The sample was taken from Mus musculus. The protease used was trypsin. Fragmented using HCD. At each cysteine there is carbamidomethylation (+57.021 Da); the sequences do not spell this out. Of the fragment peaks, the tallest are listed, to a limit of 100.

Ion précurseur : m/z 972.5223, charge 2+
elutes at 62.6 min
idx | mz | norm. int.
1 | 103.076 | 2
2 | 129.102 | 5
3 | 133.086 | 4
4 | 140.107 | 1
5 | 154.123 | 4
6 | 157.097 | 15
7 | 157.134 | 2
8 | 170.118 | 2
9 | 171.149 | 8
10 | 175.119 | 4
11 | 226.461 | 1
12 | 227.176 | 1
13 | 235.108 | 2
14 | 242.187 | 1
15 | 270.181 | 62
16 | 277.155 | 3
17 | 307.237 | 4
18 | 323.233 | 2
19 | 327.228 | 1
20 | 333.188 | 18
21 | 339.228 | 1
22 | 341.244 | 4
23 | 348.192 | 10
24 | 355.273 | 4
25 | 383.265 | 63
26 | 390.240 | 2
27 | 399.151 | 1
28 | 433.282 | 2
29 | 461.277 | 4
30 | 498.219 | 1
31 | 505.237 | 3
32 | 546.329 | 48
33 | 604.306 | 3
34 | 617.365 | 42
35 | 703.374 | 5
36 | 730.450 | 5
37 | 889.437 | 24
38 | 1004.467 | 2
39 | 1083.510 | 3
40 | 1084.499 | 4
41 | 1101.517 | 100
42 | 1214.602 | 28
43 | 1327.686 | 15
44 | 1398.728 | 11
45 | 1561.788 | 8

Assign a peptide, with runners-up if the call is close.
(carb)-LLIYAILPDGEVVGDSAR [90%]

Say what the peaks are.
175.119: y1
333.188: y3
505.237: y5
604.306: y6
703.374: y7
889.437: y9
1004.467: y10
1101.517: y11
1214.602: y12
1327.686: y13
1398.728: y14
1561.788: y15
157.097: b1
270.181: b2
383.265: b3
546.329: b4
617.365: b5
730.450: b6
1083.510: y11-H2O
1084.499: y11-NH3
129.102: a1
242.187: a2
355.273: a3
227.176: int. LI
235.108: int. YA
277.155: int. IY
348.192: int. IYA
390.240: int. LIY
399.151: int. PDGE
461.277: int. LIYA
498.219: int. PDGEV

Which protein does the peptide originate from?
Alpha-2-macroglobulin (A2M, Q7SIH1, Bos taurus), residues 540 to 557.

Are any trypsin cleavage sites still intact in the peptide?
Count: 0.

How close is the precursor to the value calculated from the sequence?
Theory gives m/z 972.5255; the error is then -3.3 ppm.